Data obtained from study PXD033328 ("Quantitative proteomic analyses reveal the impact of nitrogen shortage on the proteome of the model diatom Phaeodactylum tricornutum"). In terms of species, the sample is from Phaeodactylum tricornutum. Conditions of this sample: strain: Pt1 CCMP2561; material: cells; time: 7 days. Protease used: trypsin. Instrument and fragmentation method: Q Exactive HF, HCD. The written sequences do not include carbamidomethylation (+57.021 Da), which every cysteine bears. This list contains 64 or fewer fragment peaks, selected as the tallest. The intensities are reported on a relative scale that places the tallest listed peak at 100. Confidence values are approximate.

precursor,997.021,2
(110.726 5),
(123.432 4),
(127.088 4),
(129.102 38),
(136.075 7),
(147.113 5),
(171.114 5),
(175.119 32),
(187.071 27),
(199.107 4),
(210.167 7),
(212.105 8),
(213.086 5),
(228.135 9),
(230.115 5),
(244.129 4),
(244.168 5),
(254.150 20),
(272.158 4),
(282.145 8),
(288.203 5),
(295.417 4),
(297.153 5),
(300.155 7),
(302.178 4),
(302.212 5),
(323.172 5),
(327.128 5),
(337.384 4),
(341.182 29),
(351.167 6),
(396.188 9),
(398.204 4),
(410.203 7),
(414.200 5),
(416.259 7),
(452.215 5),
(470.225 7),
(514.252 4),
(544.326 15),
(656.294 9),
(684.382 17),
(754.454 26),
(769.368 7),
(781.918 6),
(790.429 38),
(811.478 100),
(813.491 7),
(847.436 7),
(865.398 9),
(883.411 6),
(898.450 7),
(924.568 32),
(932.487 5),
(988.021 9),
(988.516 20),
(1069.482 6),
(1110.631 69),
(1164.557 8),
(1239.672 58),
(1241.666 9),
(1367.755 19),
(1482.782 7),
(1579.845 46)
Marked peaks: 171.114 is int. GI, 175.119 is y_1, 187.071 is b_2, 212.105 is int. NP, 213.086 is int. PD, 228.135 is int. IN, 244.129 is int. DK, 272.158 is a_3, 282.145 is b_3-H2O, 288.203 is y_2, 300.155 is b_3, 327.128 is int. NPD, 341.182 is int. PDK, 396.188 is b_4-H2O, 414.200 is b_4, 416.259 is y_3, 470.225 is int. PDKE, 544.326 is y_4, 684.382 is y_12 2+, 754.454 is y_6, 781.918 is y_14-NH3 2+, 790.429 is y_14 2+, 811.478 is y_7, 847.436 is y_15 2+, 865.398 is b_8-H2O, 883.411 is b_8, 924.568 is y_8, 932.487 is y_17 2+, 988.021 is precursor-H2O 2+, 988.516 is precursor-NH3 2+, 1069.482 is b_10, 1110.631 is y_10, 1164.557 is b_11-H2O, 1239.672 is y_11, 1367.755 is y_12, 1482.782 is y_13, 1579.845 is y_14
Likeliest peptide: EGINPDKEGEIGPIQQIR
Est. probability: 99%
Runners-up: none found
Mods: none
Calculated mass: 1992.0276 Da
Backbone bonds with an ion: 15 of 17
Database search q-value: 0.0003
Source protein: Aconitate hydratase B (PHATRDRAFT_26290, B7FUR4)
Position in protein: 313-330
Species: Phaeodactylum tricornutum
Neutral mass: 1992.027 Da